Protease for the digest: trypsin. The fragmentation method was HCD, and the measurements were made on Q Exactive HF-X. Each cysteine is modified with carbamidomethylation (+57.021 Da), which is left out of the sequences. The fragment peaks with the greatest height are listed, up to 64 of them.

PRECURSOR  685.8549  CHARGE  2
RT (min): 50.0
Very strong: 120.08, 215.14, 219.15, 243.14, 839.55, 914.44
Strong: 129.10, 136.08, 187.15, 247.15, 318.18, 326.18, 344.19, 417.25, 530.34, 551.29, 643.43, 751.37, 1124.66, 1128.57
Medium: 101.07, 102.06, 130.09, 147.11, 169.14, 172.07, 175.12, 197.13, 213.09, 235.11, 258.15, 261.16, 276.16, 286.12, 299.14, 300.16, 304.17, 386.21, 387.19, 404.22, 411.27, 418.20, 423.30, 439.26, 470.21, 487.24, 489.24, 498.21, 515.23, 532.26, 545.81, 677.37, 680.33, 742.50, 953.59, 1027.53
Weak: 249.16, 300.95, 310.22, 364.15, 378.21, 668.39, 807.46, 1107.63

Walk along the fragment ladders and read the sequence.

The precursor is at m/z 685.8549, its charge is 2+, and its neutral mass is 1369.695 Da.

We read the y series from the C-terminus, starting from water plus a proton (19.018):
y1 147.11: +128.09 = K
y2 276.16: +129.05 = E
y3 404.22: +128.06 = Q
y4 551.29: +147.07 = F
y5 680.33: +129.04 = E
y6 751.37: +71.04 = A
y7 914.44: +163.07 = Y
y8 1027.53: +113.09 = L/I
y9 1128.57: +101.04 = T
Remaining mass between the last y ion and MH+: 242.13 = maybe E + L/I, or K + N; order not shown

Take a proton (1.007) as the start and read the b series from the N-terminus:
b2 243.14: +242.13 = maybe E + L/I, or K + N; order not shown
b3 344.19: +101.05 = T

Partial sequence: [242.13]TLYAEFQEK. Each L may be isoleucine.

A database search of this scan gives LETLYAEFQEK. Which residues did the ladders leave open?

Gap 242.13 -> LE (242.127)
Peptide mass: 1369.677 Da (calculated).

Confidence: 99%
Fragment annotation: 215.14: a2, 120.08: imm. F, 243.14: b2, 914.44: y7, 751.37: y6, 344.19: b3, 326.18: b3-H2O, 1128.57: y9, 136.08: imm. Y, 551.29: y4, 129.10: y1-H2O, 680.33: y5, 147.11: y1, 1027.53: y8, 439.26: b4-H2O, 404.22: y3, 102.06: imm. E, 387.19: y3-NH3, 258.15: y2-H2O, 130.09: y1-NH3, 276.16: y2, 101.07: imm. Q, 386.21: y3-H2O, 235.11: int. YA, 378.21: int. TLY
Probable second peptide in the scan: FVGNNPVLLVGNK (2+, m/z 685.90): 247.15: b2, 261.16: y2, 304.17: b3, 318.18: y3, 417.25: y4, 530.34: y5, 532.26: b5, 643.43: y6, 839.55: y8, 953.59: y9, 1124.66: y11